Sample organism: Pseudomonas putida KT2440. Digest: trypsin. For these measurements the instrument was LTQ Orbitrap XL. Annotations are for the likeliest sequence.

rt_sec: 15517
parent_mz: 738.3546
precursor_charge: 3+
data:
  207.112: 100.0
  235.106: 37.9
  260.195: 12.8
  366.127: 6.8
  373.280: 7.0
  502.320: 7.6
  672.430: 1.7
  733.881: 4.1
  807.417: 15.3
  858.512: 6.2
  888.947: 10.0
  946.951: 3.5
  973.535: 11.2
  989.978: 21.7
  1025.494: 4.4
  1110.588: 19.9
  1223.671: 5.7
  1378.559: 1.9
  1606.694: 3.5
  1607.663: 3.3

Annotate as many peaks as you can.
207.11 a2
235.11 b2
260.20 y2
366.13 SDY internal
373.28 y3
502.32 y4
672.43 y6
733.88 y12++
807.42 y13++
858.51 y7
888.95 y14++
973.54 y8
989.98 y16++
1025.49 y17++
1110.59 y9
1223.67 y10

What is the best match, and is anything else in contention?
* YASDYFDQLHDWAVELIK (prob. 99%)

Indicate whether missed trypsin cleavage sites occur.
None present.

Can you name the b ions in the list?
b2.